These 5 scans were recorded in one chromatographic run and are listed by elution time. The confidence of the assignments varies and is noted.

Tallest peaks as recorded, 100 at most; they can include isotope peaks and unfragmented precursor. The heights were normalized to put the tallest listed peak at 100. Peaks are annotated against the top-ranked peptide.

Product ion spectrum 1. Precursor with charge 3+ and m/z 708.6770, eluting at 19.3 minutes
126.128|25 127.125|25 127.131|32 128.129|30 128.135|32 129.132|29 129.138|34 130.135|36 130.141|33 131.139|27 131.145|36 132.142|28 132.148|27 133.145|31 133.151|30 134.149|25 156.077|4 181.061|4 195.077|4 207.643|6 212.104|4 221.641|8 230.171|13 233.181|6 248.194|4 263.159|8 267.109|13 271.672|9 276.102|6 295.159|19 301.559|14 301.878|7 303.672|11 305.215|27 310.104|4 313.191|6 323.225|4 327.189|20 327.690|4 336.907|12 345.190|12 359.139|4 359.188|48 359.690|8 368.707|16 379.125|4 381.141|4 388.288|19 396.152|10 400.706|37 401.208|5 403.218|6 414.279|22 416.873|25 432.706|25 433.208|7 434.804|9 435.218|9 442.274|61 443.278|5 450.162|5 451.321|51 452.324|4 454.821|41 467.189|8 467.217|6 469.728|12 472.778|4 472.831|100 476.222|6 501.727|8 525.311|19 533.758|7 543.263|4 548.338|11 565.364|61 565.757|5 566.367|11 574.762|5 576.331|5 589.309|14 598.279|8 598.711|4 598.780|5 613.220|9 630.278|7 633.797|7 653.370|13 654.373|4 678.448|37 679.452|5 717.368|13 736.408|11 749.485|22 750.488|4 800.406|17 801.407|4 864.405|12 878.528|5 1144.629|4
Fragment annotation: [(126.128, "tag reporter"), (127.125, "tag reporter"), (127.131, "tag reporter"), (128.129, "tag reporter"), (128.135, "tag reporter"), (129.132, "tag reporter"), (129.138, "tag reporter"), (130.135, "tag reporter"), (130.141, "tag reporter"), (131.139, "tag reporter"), (131.145, "tag reporter"), (132.142, "tag reporter"), (132.148, "tag reporter"), (133.145, "tag reporter"), (133.151, "tag reporter"), (134.149, "tag reporter"), (221.641, "b1(2+)"), (295.159, "b2(2+)"), (305.215, "intact tag"), (359.188, "b3(2+)"), (359.690, "b3(2+) isotope"), (414.279, "a1"), (432.706, "b4(2+)"), (433.208, "b4(2+) isotope"), (442.274, "b1"), (443.278, "b1 isotope"), (451.321, "y1"), (452.324, "y1 isotope"), (467.217, "b5-98(2+)"), (525.311, "b2-64"), (548.338, "y2-17"), (565.364, "y2"), (566.367, "y2 isotope"), (574.762, "b7-98(2+)"), (589.309, "b2"), (653.370, "b3-64"), (654.373, "b3-64 isotope"), (678.448, "y3"), (679.452, "y3 isotope"), (717.368, "b3"), (749.485, "y4"), (750.488, "y4 isotope"), (800.406, "b4-64"), (801.407, "b4-64 isotope"), (864.405, "b4"), (878.528, "y5")]
Candidates, best first:
1. [+304.2071]-HM[+15.9949]QM[+15.9949]S[+79.9663]SQEALNK[+304.2071] (prob. 55%)
2. [+304.2071]-HM[+15.9949]QM[+15.9949]SS[+79.9663]QEALNK[+304.2071] (prob. 45%)
Same sequence; the site is what is uncertain.

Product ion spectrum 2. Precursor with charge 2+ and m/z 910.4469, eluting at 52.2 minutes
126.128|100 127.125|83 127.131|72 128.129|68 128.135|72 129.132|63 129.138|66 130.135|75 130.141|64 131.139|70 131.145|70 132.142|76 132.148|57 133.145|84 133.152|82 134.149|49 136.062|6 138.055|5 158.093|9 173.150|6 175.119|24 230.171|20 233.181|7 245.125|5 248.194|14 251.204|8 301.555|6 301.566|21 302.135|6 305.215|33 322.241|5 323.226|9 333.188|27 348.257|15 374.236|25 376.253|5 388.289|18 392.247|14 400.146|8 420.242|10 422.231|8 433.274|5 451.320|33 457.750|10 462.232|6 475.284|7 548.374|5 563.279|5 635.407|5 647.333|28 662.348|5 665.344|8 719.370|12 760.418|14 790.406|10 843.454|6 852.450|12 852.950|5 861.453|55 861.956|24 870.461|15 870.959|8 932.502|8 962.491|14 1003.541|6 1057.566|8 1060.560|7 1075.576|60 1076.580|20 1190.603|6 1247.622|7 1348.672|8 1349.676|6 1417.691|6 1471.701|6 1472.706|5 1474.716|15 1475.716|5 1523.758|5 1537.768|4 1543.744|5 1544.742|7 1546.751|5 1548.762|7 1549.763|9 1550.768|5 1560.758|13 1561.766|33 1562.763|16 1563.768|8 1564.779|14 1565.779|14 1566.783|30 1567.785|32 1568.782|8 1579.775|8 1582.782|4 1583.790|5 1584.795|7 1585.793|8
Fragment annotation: [(126.128, "tag reporter"), (127.125, "tag reporter"), (127.131, "tag reporter"), (128.129, "tag reporter"), (128.135, "tag reporter"), (129.132, "tag reporter"), (129.138, "tag reporter"), (130.135, "tag reporter"), (130.141, "tag reporter"), (131.139, "tag reporter"), (131.145, "tag reporter"), (132.142, "tag reporter"), (132.148, "tag reporter"), (133.145, "tag reporter"), (133.152, "tag reporter"), (134.149, "tag reporter"), (158.093, "y1-17"), (175.119, "y1"), (245.125, "y2-17"), (302.135, "internal TEA"), (305.215, "intact tag"), (333.188, "y3"), (462.232, "y4"), (475.284, "b2-98"), (563.279, "y5"), (647.333, "b4-98"), (662.348, "y6"), (719.370, "y7"), (760.418, "b5-98"), (790.406, "y8"), (932.502, "b7-98"), (962.491, "y10"), (1003.541, "b8-98"), (1057.566, "y11-18"), (1060.560, "b9-98"), (1075.576, "y11"), (1076.580, "y11 isotope"), (1190.603, "y12"), (1247.622, "y13"), (1348.672, "y14"), (1349.676, "y14 isotope")]
Candidates, best first:
1. [+304.2071]-S[+79.9663]TGDITAAGVTEASR (prob. 90%)
2. [+304.2071]-ST[+79.9663]GDITAAGVTEASR (prob. 10%)
Same sequence; the site is what is uncertain.

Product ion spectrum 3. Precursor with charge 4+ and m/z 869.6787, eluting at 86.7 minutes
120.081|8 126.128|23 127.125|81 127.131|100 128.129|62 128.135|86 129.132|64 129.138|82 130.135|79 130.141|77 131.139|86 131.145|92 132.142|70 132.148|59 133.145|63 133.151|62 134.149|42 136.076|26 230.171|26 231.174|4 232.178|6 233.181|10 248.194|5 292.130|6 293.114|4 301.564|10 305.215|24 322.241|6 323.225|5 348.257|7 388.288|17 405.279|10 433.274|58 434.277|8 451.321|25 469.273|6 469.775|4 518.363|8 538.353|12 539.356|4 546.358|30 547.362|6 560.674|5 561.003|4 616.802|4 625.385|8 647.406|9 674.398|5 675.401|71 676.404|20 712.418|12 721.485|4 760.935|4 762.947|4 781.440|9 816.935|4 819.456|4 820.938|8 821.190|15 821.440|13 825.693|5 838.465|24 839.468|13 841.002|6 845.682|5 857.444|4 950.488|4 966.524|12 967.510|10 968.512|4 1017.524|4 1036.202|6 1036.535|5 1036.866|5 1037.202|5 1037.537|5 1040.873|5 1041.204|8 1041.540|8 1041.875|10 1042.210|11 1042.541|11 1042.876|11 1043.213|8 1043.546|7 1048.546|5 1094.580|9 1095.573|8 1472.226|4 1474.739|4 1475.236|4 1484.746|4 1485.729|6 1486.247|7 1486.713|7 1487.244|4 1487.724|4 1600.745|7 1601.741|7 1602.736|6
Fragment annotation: [(120.081, "imm. F"), (126.128, "tag reporter"), (127.125, "tag reporter"), (127.131, "tag reporter"), (128.129, "tag reporter"), (128.135, "tag reporter"), (129.132, "tag reporter"), (129.138, "tag reporter"), (130.135, "tag reporter"), (130.141, "tag reporter"), (131.139, "tag reporter"), (131.145, "tag reporter"), (132.142, "tag reporter"), (132.148, "tag reporter"), (133.145, "tag reporter"), (133.151, "tag reporter"), (134.149, "tag reporter"), (136.076, "imm. Y"), (292.130, "internal YQ"), (293.114, "internal EY"), (305.215, "intact tag"), (405.279, "a1"), (433.274, "b1"), (434.277, "b1 isotope"), (451.321, "y1"), (469.273, "y6-98(2+)"), (469.775, "y6-98(2+) isotope"), (518.363, "a2"), (538.353, "y2"), (539.356, "y2 isotope"), (546.358, "b2"), (547.362, "b2 isotope"), (616.802, "y8-98(2+)"), (625.385, "y3"), (647.406, "a3"), (675.401, "b3"), (676.404, "b3 isotope"), (712.418, "y4"), (781.440, "y5-98"), (821.440, "b4-17"), (838.465, "b4"), (839.468, "b4 isotope"), (966.524, "b5"), (1094.580, "b6"), (1485.729, "b9"), (1600.745, "b10"), (1601.741, "b10 isotope"), (1602.736, "b10 2nd isotope")]
Candidates, best first:
1. [+304.2071]-QLEYQQFEDDK[+304.2071]LS[+79.9663]QRS[+79.9663]SSSK[+304.2071] (prob. 90%)
2. [+304.2071]-QLEYQQFEDDK[+304.2071]LS[+79.9663]QRSS[+79.9663]SSK[+304.2071] (prob. 5%)
Same sequence; the site is what is uncertain.

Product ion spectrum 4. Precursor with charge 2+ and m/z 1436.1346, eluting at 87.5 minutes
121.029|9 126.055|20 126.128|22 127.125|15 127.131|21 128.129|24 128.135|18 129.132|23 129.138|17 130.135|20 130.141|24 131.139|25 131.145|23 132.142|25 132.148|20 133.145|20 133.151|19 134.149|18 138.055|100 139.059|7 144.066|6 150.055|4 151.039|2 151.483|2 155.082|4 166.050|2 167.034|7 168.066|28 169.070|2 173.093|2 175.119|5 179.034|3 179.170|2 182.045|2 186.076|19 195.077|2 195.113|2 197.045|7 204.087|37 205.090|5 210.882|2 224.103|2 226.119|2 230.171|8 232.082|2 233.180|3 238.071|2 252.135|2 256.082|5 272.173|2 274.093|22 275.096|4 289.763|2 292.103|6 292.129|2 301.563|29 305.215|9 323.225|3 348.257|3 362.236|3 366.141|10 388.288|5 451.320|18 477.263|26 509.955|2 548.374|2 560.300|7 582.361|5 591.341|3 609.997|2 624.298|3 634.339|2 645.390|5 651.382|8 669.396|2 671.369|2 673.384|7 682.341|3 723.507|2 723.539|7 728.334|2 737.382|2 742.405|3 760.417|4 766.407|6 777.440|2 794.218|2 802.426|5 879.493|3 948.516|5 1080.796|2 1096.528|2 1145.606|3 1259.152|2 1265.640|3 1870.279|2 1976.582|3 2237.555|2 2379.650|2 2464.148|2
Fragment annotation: [(126.128, "tag reporter"), (127.125, "tag reporter"), (127.131, "tag reporter"), (128.129, "tag reporter"), (128.135, "tag reporter"), (129.132, "tag reporter"), (129.138, "tag reporter"), (130.135, "tag reporter"), (130.141, "tag reporter"), (131.139, "tag reporter"), (131.145, "tag reporter"), (132.142, "tag reporter"), (132.148, "tag reporter"), (133.145, "tag reporter"), (133.151, "tag reporter"), (134.149, "tag reporter"), (305.215, "intact tag"), (362.236, "b1"), (451.320, "y1"), (477.263, "b2"), (560.300, "b3-64"), (582.361, "y2"), (624.298, "b3"), (651.382, "y3-98"), (673.384, "b4-64"), (737.382, "b4"), (760.417, "b5-64"), (766.407, "y4-98"), (879.493, "y5-98"), (1096.528, "b8")]
Candidates, best first:
1. [+304.2071]-GDM[+15.9949]ISQSGLS[+79.9663]NSTESLDS[+79.9663]MK[+304.2071] (prob. 25%)
2. [+304.2071]-GDM[+15.9949]ISQSGLSNSTES[+79.9663]LDS[+79.9663]MK[+304.2071] (prob. 15%)
3. [+304.2071]-GDM[+15.9949]ISQSGLSNS[+79.9663]TESLDS[+79.9663]MK[+304.2071] (prob. 15%)
4. [+304.2071]-GDM[+15.9949]ISQSGLSNST[+79.9663]ESLDS[+79.9663]MK[+304.2071] (prob. 10%)
Same sequence; the site is what is uncertain.

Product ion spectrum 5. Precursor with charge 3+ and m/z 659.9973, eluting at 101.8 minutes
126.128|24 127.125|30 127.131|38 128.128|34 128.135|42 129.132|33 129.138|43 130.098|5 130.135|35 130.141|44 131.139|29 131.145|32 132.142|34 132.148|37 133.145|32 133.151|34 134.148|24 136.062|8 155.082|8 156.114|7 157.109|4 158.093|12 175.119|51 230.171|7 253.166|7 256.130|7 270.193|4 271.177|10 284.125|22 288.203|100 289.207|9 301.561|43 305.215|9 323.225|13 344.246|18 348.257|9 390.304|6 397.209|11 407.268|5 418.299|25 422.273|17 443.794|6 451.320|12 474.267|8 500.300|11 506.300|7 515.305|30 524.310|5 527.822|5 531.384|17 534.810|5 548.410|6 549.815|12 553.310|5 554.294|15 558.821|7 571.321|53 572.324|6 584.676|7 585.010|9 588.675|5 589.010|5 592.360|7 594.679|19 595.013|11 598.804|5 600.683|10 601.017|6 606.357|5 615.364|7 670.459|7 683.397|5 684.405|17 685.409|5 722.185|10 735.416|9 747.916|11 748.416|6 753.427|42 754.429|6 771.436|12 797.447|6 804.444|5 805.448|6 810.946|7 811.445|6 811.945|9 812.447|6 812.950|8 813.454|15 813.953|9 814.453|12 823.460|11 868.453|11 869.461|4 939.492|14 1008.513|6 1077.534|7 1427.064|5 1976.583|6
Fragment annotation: [(126.128, "tag reporter"), (127.125, "tag reporter"), (127.131, "tag reporter"), (128.128, "tag reporter"), (128.135, "tag reporter"), (129.132, "tag reporter"), (129.138, "tag reporter"), (130.135, "tag reporter"), (130.141, "tag reporter"), (131.139, "tag reporter"), (131.145, "tag reporter"), (132.142, "tag reporter"), (132.148, "tag reporter"), (133.145, "tag reporter"), (133.151, "tag reporter"), (134.148, "tag reporter"), (155.082, "internal PG"), (157.109, "y1-18"), (158.093, "y1-17"), (175.119, "y1"), (270.193, "y2-18"), (271.177, "y2-17"), (284.125, "internal PGE"), (288.203, "y2"), (289.207, "y2 isotope"), (305.215, "intact tag"), (344.246, "b3(2+)"), (390.304, "a1"), (397.209, "internal LPGE"), (418.299, "b1"), (422.273, "b5-98(2+)"), (474.267, "y4"), (515.305, "b7-98(2+)"), (531.384, "b2"), (553.310, "y5-18"), (554.294, "y5-17"), (571.321, "y5"), (572.324, "y5 isotope"), (598.804, "b8-98(2+)"), (670.459, "b3-17"), (684.405, "y6"), (685.409, "y6 isotope"), (753.427, "y7-98"), (754.429, "y7-98 isotope"), (868.453, "y8-98"), (869.461, "y8-98 isotope"), (939.492, "y9-98")]
Candidates, best first:
1. [+304.2071]-LLRSS[+79.9663]ADS[+79.9663]LPGELR (prob. 90%)
2. [+304.2071]-LLRS[+79.9663]SADS[+79.9663]LPGELR (prob. 5%)
Same sequence; the site is what is uncertain.

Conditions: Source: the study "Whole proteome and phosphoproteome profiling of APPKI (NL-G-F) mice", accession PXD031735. This one is from Mus musculus. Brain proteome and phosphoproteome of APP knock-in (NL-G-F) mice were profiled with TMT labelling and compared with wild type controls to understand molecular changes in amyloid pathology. Conditions of this sample: material: brain. enzyme=trypsin. The instrument in this experiment was Q Exactive HF; ions were fragmented by HCD.